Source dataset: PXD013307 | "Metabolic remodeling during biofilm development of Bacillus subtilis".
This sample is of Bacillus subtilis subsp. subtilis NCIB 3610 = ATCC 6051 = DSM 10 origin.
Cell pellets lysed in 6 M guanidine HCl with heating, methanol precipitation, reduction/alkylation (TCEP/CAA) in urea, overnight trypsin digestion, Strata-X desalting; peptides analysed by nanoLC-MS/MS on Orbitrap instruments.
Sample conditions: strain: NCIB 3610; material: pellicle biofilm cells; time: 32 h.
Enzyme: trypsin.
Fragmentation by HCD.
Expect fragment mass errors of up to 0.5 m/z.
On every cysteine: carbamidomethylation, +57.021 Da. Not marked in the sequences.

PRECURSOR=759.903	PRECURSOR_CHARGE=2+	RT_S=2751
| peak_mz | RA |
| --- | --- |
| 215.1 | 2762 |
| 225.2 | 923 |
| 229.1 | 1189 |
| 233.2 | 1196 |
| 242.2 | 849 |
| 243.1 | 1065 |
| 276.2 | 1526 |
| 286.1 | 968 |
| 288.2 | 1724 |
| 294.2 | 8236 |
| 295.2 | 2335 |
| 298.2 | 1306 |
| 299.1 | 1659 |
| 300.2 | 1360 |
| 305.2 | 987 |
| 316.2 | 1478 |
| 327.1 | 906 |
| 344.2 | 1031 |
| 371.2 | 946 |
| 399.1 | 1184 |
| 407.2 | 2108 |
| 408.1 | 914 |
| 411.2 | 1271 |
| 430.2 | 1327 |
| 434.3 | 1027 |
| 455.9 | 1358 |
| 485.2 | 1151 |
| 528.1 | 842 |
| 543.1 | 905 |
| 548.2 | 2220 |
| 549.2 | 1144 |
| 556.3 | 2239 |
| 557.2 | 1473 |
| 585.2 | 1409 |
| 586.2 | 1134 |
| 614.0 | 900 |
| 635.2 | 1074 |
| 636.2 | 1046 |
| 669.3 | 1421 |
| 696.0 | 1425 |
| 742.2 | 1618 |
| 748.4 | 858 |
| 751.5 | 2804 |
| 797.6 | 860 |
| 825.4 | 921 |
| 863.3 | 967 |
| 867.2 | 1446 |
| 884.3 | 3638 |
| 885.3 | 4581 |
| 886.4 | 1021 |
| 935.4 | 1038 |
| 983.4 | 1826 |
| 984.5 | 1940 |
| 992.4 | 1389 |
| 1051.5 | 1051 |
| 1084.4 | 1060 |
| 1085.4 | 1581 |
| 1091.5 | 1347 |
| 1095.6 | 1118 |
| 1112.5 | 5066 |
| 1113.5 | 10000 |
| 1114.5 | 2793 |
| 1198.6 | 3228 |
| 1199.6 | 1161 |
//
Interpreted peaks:
294.2  y2 +FK
407.2  y3 +L
635.2  y5 +VE
316.2  b2 +EW
585.2  b4 +IR
884.3  b7 +PSD
983.4  b8 +V
1112.5  b9 +E
276.2  y2-H2O
298.2  b2-H2O
411.2  b3-H2O
288.2  a2
Likeliest peptide: EWIRPSDVELFK
ID confidence: 0.99
Calculated mass: 1517.7878 Da
Intensity explained: 27%
Bonds covered: 6 of 11
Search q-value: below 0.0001
Protein's organism: Bacillus subtilis
Observed mass: 1517.791 Da
Order taken from the database: E1-W2, I3-R4, P5-D7, F11-K12